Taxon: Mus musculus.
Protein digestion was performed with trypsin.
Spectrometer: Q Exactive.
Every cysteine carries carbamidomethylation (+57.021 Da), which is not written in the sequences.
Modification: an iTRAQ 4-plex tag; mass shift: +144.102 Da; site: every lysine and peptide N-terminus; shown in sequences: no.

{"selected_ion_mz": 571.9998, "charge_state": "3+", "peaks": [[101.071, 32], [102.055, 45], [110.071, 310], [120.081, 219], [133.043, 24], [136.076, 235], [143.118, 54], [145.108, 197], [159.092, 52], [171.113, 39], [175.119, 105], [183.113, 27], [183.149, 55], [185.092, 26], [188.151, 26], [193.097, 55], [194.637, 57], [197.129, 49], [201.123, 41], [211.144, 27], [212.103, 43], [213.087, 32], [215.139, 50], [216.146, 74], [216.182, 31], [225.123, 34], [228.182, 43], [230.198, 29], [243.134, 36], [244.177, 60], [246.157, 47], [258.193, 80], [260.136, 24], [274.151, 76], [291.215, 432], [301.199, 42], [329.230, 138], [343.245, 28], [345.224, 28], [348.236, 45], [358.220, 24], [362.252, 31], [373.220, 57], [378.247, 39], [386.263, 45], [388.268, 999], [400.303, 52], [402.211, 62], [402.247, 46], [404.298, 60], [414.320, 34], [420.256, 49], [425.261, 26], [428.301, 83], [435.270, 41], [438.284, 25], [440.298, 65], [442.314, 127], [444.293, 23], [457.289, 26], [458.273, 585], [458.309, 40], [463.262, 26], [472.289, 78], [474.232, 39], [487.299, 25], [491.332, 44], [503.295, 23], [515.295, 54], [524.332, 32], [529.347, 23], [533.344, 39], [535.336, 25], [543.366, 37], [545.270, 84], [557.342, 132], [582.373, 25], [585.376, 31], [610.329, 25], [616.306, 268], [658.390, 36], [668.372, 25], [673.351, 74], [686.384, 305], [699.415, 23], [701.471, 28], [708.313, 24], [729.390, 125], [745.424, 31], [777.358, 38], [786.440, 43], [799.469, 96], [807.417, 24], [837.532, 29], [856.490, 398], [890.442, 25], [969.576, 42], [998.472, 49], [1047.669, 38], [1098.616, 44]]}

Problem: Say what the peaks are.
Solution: y(2)+ 388.268, y(1)+ 291.215, b(7)+ 856.490, b(5)+ 686.384, whole tag 145.108, b(4)+ 557.342, b(6)+ 799.469, b(3)+ 428.301, b(1)+ 258.193, y(2)++ 194.637, int. GL-CO 143.118, a(3)+ 400.303, int. LE-CO 215.139, Imm-E 102.055, b(9)+ 1098.616, b(8)+ 969.576, int. GL 171.113, int. LE 243.134, a(5)+ 658.390, int. LE-H2O 225.123, int. DP 213.087, y(5)+ 745.424, a(1)+ 230.198, int. DP-CO 185.092, b(5)-H2O+ 668.372, y(3)+ 503.295, a(4)+ 529.347

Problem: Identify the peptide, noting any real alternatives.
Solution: LGLEELGIELDPK
P(correct): 0.99

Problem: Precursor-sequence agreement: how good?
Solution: m/z calculated: 572.0007. Resulting error: -1.6 ppm.